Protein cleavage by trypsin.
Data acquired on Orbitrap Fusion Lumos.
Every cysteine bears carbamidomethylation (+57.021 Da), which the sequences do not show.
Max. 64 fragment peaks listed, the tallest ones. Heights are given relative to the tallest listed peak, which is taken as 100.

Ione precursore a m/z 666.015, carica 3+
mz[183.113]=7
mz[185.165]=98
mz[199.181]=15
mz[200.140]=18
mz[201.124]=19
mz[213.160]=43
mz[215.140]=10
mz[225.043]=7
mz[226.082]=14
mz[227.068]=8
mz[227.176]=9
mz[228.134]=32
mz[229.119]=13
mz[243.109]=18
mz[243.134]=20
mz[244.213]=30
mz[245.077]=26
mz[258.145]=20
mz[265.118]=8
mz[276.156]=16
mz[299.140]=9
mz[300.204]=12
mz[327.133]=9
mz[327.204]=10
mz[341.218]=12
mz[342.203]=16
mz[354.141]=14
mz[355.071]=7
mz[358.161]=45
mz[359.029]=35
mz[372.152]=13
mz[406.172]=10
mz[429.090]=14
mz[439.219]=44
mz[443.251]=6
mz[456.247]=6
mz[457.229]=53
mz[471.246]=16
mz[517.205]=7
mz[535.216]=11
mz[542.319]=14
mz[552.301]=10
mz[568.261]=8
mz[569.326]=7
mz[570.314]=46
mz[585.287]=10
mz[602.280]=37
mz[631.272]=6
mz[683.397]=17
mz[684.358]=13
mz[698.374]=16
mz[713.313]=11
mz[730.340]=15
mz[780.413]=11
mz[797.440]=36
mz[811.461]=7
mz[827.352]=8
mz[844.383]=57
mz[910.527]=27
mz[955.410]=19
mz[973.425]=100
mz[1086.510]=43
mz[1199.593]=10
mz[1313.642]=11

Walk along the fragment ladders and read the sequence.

Neutral precursor mass: 1995.023 Da, from m/z 666.015 at charge 3+.

With water plus a proton (19.018) as the starting point, the y ladder from the C-terminus reads:
y2 276.156: +257.138 = a gap that could be E + K, or R + T
y3 439.219: +163.063 = Y
y4 602.280: +163.061 = Y
y5 730.340: +128.060 = Q
y6 844.383: +114.043 = N
y7 973.425: +129.042 = E
y8 1086.510: +113.085 = L/I
y9 1199.593: +113.083 = L/I
y10 1313.642: +114.049 = N
What is left from the last y ion to MH+: 682.39 = a gap (residues unknown)

b series read N-terminus first; origin at a proton (1.007):
b2 213.160: +212.153 = a gap that could be L/I + V
b3 342.203: +129.043 = E
b4 457.229: +115.026 = D
b5 570.314: +113.085 = L/I
b6 683.397: +113.083 = L/I
b7 797.440: +114.043 = N
b8 910.527: +113.087 = L/I

Partial sequence: <gap 212.153>EDLLNLLENQYY<gap 257.138>. L = Leu or Ile.

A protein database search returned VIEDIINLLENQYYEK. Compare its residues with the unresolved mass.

VI accounts for the 212.153 gap (calc. 212.152).
EK accounts for the 257.138 gap (calc. 257.138).
Its calculated mass is 1995.020 Da, and the precursor gives 1995.023.

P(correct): 99%
Assigned peaks: 185.165 a2; 199.181 internal II-CO; 200.140 internal IN-CO; 201.124 internal DI-CO; 213.160 b2; 215.140 internal IE-CO; 227.068 internal ED-H2O; 227.176 internal II; 228.134 internal IN; 229.119 internal DI; 243.109 internal NQ; 243.134 internal IE; 245.077 internal ED; 258.145 y2-H2O; 276.156 y2; 299.140 internal YY-CO; 327.133 internal YY; 341.218 internal IIN; 342.203 b3; 354.141 internal ENQ-H2O; 358.161 internal IED; 372.152 internal ENQ; 406.172 internal NQY; 439.219 y3; 456.247 internal DIIN; 457.229 b4; 471.246 internal IEDI; 535.216 internal ENQY; 542.319 a5; 552.301 b5-H2O; 570.314 b5; 602.280 y4; 683.397 b6; 713.313 y5-NH3; 730.340 y5; 780.413 b7-NH3; 797.440 b7; 827.352 y6-NH3; 844.383 y6; 910.527 b8; 955.410 y7-H2O; 973.425 y7; 1086.510 y8; 1199.593 y9; 1313.642 y10